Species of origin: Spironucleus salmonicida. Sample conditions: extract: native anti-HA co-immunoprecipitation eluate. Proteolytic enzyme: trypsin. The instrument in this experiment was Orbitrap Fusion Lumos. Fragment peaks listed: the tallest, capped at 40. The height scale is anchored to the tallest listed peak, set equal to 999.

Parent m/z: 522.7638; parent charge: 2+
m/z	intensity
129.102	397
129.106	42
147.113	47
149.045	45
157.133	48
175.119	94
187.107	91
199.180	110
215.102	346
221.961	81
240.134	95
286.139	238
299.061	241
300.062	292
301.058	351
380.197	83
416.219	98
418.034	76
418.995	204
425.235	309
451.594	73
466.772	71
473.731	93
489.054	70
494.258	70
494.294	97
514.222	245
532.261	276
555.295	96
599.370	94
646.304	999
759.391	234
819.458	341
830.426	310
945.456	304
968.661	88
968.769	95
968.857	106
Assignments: 175.119 [y1 +R], 532.261 [y4 +GHY], 646.304 [y5 +N], 759.391 [y6 +L], 380.197 [y6 2+], 830.426 [y7 +A], 945.456 [y8 +D], 215.102 [b2 +VD], 286.139 [b3 +A], 187.107 [a2]
Top candidate: VDALNGHYR
Confidence: very strong, 99%
PTMs: none
Elemental formula: C45H69N15O14
Calculated mass: 1043.5148 Da
Mass error: -1.7 ppm
Residues whose order the peaks leave open: G6-Y8